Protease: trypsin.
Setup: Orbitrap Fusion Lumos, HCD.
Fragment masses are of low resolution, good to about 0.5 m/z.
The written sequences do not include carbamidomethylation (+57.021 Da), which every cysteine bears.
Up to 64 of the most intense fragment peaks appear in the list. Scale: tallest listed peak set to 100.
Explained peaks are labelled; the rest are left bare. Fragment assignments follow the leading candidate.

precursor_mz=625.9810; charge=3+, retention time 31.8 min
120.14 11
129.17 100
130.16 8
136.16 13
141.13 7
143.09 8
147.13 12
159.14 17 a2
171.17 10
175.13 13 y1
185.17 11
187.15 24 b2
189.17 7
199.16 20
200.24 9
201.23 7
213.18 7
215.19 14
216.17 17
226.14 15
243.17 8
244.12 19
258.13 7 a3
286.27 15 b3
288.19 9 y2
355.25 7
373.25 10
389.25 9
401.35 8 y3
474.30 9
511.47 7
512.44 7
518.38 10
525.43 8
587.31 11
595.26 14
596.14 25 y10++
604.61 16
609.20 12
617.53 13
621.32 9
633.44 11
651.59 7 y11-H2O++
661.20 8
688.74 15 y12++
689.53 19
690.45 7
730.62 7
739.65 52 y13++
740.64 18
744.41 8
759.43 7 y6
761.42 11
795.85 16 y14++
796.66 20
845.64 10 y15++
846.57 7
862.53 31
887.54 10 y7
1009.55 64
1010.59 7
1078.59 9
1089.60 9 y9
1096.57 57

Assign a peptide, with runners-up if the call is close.
GEVITGETSDKENDLIR
Confidence in the match: confident, 99%

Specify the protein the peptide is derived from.
Calcium-binding protein (A0A913XUA3), residues 168 to 184.

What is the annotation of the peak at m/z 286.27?
Ion b3 is the peak at m/z 286.27: the first 3 residues (GEV), charge 1+.